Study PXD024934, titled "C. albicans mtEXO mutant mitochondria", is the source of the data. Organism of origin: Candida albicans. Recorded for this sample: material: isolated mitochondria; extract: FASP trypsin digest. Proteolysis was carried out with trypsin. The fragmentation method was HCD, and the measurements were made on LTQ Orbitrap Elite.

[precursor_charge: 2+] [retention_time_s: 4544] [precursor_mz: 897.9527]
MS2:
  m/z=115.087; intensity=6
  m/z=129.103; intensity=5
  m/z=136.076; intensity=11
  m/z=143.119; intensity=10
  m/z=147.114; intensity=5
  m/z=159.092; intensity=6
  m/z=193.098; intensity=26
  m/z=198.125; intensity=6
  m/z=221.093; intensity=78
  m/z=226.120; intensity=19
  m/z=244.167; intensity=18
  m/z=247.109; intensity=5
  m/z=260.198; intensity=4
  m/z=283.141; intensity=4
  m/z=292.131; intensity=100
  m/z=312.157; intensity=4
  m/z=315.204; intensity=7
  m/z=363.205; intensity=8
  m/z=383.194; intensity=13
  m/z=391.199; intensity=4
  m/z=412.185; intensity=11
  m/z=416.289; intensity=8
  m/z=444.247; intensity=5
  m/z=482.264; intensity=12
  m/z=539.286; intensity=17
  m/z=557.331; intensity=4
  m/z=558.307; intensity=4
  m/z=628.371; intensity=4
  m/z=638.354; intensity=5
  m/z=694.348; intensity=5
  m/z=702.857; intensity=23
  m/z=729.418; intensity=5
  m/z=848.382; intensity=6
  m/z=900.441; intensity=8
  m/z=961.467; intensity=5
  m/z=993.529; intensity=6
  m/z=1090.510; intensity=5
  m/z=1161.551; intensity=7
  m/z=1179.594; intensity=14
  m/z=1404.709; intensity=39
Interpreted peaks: 129.10 y1-H2O, 136.08 imm Y, 147.11 y1, 193.10 a2, 198.13 internal PQ-CO, 221.09 b2, 226.12 internal PQ, 244.17 y2, 283.14 internal PQG, 292.13 b3, 315.20 y3, 363.21 a4, 391.20 b4, 412.19 internal PQGE, 444.25 y4, 557.33 y5, 628.37 y6, 694.35 y13-NH3^2+, 702.86 y13^2+, 729.42 y7, 993.53 y9, 1179.59 y11, 1404.71 y13
Best match: GYAVPQGETYTAIEAPK (confidence 0.99)
PTMs: none
Formula: C81H123N19O27
Matched intensity: 76%
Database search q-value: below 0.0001
Protein match: Nuc2p (NUC2, Q5AH07)
Location: 403-419
Organism: Candida albicans